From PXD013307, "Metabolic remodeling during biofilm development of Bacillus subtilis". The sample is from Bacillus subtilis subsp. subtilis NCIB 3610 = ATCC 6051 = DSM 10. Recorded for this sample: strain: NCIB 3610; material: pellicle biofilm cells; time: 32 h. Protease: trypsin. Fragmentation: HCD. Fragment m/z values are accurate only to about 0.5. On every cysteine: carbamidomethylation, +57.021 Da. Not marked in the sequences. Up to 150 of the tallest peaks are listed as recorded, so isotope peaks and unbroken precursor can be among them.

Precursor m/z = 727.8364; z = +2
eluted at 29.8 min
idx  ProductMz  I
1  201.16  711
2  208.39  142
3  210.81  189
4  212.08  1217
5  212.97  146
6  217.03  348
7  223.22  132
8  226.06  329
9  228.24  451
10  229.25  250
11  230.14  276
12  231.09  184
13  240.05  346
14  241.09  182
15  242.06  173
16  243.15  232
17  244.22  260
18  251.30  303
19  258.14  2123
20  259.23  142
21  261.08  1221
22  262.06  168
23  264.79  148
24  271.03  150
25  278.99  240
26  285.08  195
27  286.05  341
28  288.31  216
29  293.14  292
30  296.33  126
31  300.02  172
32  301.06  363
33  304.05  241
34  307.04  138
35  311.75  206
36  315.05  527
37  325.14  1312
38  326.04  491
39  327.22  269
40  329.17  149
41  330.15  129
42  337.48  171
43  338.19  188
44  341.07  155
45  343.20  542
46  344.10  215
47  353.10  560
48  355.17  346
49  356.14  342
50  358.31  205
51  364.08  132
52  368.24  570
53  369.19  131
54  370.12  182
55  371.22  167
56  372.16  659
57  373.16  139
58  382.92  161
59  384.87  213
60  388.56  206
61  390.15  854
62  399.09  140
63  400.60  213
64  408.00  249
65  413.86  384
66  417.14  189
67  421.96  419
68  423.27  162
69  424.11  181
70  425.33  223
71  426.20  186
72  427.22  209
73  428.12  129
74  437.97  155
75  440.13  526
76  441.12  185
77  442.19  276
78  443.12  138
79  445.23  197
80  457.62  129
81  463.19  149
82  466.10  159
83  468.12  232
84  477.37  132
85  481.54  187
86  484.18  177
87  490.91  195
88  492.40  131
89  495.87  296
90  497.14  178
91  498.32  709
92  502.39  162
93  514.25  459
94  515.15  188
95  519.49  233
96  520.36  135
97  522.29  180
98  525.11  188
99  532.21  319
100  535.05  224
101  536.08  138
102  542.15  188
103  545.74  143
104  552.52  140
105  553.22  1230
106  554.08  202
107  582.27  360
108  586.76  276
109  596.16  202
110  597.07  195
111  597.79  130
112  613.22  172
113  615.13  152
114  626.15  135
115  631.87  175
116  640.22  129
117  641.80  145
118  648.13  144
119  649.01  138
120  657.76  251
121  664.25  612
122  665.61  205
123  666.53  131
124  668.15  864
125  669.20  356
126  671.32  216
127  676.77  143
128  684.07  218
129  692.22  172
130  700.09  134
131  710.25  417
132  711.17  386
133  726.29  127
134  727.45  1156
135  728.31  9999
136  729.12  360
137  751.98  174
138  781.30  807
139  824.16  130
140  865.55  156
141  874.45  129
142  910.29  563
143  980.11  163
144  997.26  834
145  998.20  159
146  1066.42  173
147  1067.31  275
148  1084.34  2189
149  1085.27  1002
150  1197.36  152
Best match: EAGISSEIDYENK 0.99
PTMs: none | Elemental formula: C61H95N15O26 | Theoretical neutral mass: 1453.6573 Da | Mass error: +0.7 ppm | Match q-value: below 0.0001 | From protein: Histidine--tRNA ligase (hisS, O32039) | Protein positions: 354-366 | Precursor neutral mass: 1453.658 Da
Peak assignments: 261.08: y2, 390.15: y3, 553.22: y4, 668.15: y5, 781.30: y6, 910.29: y7, 997.26: y8, 1084.34: y9, 1197.36: y10, 201.16: b2, 258.14: b3, 243.15: y2-H2O, 1066.42: y9-H2O, 240.05: b3-H2O, 353.10: b4-H2O, 440.13: b5-H2O, 230.14: a3, 343.20: a4, 441.12: b5-H2O+i, 554.08: y4+i, 669.20: y5+i, 998.20: y8+i, 1085.27: y9+i